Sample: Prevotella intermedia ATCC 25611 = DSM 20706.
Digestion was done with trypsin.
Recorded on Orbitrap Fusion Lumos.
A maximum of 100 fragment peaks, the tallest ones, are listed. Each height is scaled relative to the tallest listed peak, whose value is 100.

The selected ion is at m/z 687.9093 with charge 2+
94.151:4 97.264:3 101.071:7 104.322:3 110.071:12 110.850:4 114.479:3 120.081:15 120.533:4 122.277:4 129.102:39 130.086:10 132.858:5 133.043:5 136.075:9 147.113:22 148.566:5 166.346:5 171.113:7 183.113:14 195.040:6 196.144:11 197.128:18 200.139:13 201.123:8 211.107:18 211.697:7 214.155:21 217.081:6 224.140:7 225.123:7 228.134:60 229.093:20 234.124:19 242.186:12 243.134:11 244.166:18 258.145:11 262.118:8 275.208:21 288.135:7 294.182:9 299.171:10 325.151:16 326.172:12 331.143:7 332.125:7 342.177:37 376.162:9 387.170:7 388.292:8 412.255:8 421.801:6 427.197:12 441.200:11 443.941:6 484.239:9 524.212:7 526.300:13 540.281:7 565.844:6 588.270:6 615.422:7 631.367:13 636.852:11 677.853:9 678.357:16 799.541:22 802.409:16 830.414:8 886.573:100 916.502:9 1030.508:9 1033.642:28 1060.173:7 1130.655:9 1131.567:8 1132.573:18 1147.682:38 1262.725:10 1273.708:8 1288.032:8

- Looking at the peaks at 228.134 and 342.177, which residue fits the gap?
  The spacing of 114.043 matches asparagine (N), whose residue mass is 114.043.

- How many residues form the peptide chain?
  12 residues in total.

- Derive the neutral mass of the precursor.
  1373.804 Da, calculated as (m/z − 1.00728) × 2.

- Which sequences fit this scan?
  LNNFSIANLLKK (prob. 99%)

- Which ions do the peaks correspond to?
  120.081: F immonium | 129.102: y1-H2O | 130.086: y1-NH3 | 147.113: y1 | 183.113: internal-SI-H2O | 200.139: a2 | 201.123: internal-SI | 211.107: b2-NH3 | 228.134: b2 | 229.093: internal-NN | 234.124: internal-NF-CO | 242.186: internal-LK | 262.118: internal-NF | 275.208: y2 | 299.171: internal-IAN | 325.151: b3-NH3 | 342.177: b3 | 376.162: internal-NNF | 388.292: y3 | 412.255: internal-IANL | 615.422: y5 | 631.367: y11++ | 799.541: y7 | 886.573: y8 | 1033.642: y9 | 1130.655: y10-NH3 | 1147.682: y10

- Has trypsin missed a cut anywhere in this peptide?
  The missed-cleavage count is 1, with no cut after K11.

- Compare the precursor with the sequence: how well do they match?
  The computed m/z is 687.9088; the error is therefore +0.7 ppm.